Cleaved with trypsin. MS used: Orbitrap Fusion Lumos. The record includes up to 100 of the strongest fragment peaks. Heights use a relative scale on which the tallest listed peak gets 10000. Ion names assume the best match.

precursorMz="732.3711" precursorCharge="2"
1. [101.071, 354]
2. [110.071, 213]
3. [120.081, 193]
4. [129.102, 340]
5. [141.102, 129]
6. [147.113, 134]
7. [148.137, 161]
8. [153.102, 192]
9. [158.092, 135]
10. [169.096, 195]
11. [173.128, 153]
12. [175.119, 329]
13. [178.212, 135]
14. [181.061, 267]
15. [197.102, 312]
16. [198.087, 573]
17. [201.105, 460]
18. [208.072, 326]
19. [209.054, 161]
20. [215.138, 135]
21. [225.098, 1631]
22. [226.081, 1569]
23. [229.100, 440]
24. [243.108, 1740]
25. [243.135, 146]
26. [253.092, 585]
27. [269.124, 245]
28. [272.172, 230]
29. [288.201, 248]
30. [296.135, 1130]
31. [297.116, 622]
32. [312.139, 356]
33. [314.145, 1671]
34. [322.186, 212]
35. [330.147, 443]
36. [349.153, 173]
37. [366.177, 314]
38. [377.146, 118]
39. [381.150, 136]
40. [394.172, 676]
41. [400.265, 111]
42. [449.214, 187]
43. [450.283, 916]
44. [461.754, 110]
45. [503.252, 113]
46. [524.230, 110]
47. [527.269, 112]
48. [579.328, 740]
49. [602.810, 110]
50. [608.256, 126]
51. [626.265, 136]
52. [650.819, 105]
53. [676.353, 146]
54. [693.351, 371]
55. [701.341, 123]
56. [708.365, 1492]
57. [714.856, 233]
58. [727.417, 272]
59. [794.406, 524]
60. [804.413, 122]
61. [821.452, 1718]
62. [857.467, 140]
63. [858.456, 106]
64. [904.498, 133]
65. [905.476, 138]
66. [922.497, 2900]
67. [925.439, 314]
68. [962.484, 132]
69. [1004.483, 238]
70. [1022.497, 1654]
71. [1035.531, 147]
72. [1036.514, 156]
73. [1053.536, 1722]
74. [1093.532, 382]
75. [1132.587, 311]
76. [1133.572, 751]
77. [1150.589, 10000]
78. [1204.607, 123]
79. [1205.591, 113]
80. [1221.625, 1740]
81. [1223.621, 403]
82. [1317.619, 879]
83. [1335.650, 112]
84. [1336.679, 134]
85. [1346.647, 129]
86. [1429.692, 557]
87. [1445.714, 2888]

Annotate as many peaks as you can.
101.071,a1+
120.081,immonium F
129.102,y1-H2O+
141.102,internal-AP-CO
147.113,y1+
169.096,internal-AP
201.105,internal-PM-CO
215.138,internal-TL
225.098,b2-H2O+
226.081,b2-NH3+
229.100,internal-PM
243.108,b2+
243.135,internal-LE
296.135,b3-H2O+
297.116,b3-NH3+
312.139,internal-PMT-H2O
314.145,b3+
330.147,internal-PMT
394.172,b4-NH3+
450.283,y3+
461.754,y7++
524.230,b5-H2O+
527.269,y8++
579.328,y4+
602.810,y10-NH3++
626.265,b6-NH3+
708.365,y5+
804.413,y6-NH3+
821.452,y6+
904.498,y7-H2O+
905.476,y7-NH3+
922.497,y7+
1035.531,y8-H2O+
1036.514,y8-NH3+
1053.536,y8+
1132.587,y9-H2O+
1133.572,y9-NH3+
1150.589,y9+
1204.607,y10-NH3+
1221.625,y10+
1317.619,b11+

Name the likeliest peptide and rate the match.
1. QNAPMTLEEFRK [secure, 99%]

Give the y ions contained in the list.
y1, y3, y4, y5, y6, y7, y8, y9 and y10.

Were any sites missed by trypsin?
The sequence shows 1: after R11.

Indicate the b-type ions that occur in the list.
b2, b3 and b11.

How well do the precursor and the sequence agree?
Calculated m/z: 732.3692; error: +2.6 ppm.